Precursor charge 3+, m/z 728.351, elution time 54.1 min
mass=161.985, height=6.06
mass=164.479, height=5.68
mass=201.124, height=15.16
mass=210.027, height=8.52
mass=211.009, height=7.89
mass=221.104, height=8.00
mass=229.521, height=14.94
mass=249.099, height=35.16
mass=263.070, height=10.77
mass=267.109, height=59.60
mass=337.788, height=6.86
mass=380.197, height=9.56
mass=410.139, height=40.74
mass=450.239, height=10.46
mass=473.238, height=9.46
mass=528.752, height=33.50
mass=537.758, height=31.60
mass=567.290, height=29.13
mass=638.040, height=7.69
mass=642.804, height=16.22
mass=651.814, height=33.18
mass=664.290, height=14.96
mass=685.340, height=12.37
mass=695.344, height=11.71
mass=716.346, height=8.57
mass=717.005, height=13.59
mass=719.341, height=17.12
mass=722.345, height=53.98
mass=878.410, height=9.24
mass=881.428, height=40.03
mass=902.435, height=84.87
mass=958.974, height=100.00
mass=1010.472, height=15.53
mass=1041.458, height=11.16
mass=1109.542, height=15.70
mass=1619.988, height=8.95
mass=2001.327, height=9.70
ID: EHLGSRQHEVEWQTYQR (confident)
PTMs: none; Formula: C94H139N31O30; Calculated mass: 2182.0304 Da; Explained intensity: 71%; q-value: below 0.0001; Protein: Transmembrane protein 62 (Tmem62, Q8BXJ9); Location: 107-123; Organism: Mus musculus
Peak annotations: {"249.099": "b2-18", "267.109": "b2", "380.197": "b3", "473.238": "b8^2", "528.752": "b9-18^2", "537.758": "b9^2", "567.290": "y4", "642.804": "b11-18^2", "651.814": "b11^2", "685.340": "y16^3", "695.344": "y5", "722.345": "precursor-18^3", "881.428": "y6", "902.435": "y14^2", "958.974": "y15^2", "1010.472": "y7", "1109.542": "y8"}

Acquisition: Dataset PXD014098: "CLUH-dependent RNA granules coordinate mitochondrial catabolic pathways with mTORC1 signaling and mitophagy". The sample under study is from Mus musculus. Peptides were produced with trypsin as the protease. Which instrument and fragmentation? Q Exactive and HCD.